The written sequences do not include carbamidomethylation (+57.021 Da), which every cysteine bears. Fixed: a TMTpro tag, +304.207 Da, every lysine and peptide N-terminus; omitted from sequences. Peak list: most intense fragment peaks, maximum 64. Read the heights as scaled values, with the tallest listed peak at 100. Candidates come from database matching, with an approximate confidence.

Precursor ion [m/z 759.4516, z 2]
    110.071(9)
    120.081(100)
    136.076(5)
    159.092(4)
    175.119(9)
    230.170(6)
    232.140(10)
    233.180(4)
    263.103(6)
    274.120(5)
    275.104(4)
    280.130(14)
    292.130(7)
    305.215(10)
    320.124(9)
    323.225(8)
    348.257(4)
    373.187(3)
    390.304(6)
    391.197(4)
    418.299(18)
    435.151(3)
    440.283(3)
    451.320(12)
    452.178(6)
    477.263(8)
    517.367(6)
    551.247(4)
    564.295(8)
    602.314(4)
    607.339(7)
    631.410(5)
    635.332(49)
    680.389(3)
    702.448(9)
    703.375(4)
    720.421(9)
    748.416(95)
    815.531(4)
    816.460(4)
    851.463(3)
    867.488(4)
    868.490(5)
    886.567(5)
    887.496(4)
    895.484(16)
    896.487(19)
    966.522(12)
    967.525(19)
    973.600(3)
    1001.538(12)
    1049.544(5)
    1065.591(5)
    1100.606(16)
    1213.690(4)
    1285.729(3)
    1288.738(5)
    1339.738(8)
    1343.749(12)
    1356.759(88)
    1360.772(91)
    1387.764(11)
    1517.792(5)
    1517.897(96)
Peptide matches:
  LVNALASLAEGR (prob. 90%)
Theoretical neutral mass: 1516.8898 Da
Precursor error: -0.7 ppm
Intensity explained: 24%
Cleavages seen: 9 of 11
Observed mass: 1516.889 Da
Peak labels:
- y1, 175.119
- y2, 232.140
- cleaved tag, 305.215
- a1, 390.304
- b1, 418.299
- b2, 517.367
- b3, 631.410
- b4, 702.448
- y7, 703.375
- b5, 815.531
- y8, 816.460
- b6, 886.567
- y9, 887.496
- b7, 973.600
- y10, 1001.538
- y11, 1100.606
- parent, 1517.897

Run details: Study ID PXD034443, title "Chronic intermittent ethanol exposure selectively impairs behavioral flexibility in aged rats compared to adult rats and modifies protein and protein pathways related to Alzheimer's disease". Organism(s): Rattus norvegicus. Sample conditions: material: hippocampus; time: aged (70 weeks old at start); tmt mix: ethanol gavage and water gavage rats; fraction: 20. The protease used was trypsin. Source instrument: Q Exactive HF.